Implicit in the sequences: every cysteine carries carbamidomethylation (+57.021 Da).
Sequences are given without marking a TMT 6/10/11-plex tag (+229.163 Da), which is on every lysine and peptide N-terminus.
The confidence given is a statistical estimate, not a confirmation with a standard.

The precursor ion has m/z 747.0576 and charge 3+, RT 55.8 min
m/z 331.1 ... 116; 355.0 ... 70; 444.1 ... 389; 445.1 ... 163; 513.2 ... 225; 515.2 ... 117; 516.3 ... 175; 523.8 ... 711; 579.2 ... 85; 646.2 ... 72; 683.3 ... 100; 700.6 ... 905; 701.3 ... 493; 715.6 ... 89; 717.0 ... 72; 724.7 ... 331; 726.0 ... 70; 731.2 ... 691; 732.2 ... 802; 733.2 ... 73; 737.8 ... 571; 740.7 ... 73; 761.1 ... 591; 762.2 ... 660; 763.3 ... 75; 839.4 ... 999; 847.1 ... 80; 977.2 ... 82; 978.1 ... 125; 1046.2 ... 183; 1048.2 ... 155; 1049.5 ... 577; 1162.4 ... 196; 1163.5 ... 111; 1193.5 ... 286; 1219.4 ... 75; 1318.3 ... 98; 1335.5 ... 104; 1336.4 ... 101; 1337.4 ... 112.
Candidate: GLLPNDPQEPEFCHK
Confidence: 0.90
Next best: none found
Modified residues: only the fixed ones; Formula: C94[13C]8H157N23[15N]2O29S; Matched intensity: 30%; Backbone bonds with an ion: 4 of 14; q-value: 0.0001; From protein: Solute carrier family 53 member 1 (Xpr1, Q9Z0U0); Protein positions: 428-442; Organism: Mus musculus; Precursor neutral mass: 2238.151 Da
Fragment matches: 513.2 [y_2], 523.8 [b_8-H2O 2+ or y_6 2+], 579.2 [y_7-H2O 2+], 700.6 [y_9 2+], 839.4 [b_6], 977.2 [y_14 2+], 1193.5 [b_9]

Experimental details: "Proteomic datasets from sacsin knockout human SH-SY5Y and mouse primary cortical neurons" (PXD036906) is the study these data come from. Origin (species): Mus musculus. Digested with trypsin. Peptide fragmentation: CID. The fragment scans are low resolution (about ±0.5 m/z).